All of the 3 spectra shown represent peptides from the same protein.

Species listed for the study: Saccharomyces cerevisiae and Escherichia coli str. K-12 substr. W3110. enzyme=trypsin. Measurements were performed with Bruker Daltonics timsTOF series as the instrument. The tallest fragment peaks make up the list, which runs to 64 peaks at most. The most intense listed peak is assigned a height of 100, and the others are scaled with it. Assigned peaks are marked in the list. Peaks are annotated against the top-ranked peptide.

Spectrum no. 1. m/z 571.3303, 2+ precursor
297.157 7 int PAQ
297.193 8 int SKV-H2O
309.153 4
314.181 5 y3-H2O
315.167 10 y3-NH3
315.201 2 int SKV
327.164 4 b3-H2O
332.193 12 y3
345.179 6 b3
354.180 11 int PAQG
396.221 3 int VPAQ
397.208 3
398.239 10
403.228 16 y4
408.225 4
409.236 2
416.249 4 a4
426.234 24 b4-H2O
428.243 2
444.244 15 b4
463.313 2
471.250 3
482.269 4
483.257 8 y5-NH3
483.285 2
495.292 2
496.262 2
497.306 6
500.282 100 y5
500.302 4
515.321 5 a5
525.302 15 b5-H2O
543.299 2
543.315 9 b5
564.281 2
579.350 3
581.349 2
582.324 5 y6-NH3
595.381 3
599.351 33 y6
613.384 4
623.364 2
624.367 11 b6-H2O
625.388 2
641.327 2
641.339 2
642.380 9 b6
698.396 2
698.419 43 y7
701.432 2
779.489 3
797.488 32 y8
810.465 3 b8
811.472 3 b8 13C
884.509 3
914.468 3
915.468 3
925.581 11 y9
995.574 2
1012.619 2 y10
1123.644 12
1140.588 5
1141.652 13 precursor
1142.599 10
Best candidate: ESKVVVPAQGK, probability 0.99

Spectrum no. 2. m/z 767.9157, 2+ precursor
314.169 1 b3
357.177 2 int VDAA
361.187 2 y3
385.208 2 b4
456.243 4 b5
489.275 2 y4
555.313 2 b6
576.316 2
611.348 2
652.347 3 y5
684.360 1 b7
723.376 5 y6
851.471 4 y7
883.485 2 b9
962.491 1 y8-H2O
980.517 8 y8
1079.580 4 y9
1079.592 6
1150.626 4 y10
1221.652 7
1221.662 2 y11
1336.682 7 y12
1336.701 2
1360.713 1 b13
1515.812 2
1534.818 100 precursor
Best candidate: VVDAAVEKAYKGER, probability 0.99

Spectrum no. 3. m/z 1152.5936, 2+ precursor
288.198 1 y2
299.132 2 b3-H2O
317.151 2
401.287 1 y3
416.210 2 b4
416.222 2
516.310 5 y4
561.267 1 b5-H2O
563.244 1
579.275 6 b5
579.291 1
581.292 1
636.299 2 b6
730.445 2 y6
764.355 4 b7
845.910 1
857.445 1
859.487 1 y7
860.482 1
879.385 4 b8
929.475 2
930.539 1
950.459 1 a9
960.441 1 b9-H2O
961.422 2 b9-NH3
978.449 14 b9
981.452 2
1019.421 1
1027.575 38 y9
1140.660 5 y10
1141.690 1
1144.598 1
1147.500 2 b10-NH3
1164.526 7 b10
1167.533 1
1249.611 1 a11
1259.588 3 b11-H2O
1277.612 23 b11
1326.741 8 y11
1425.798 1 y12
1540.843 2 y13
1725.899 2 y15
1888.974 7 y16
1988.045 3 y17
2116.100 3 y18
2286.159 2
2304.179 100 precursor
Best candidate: STQVYGQDVWLPAETLDLIR, probability 0.99

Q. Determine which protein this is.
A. Isocitrate dehydrogenase [NADP] (icd, P08200, Escherichia coli).

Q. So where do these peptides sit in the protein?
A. ESKVVVPAQGK (2-12), VVDAAVEKAYKGER (48-61), STQVYGQDVWLPAETLDLIR (74-93).

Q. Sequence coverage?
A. They cover 45 of 416 residues (11%).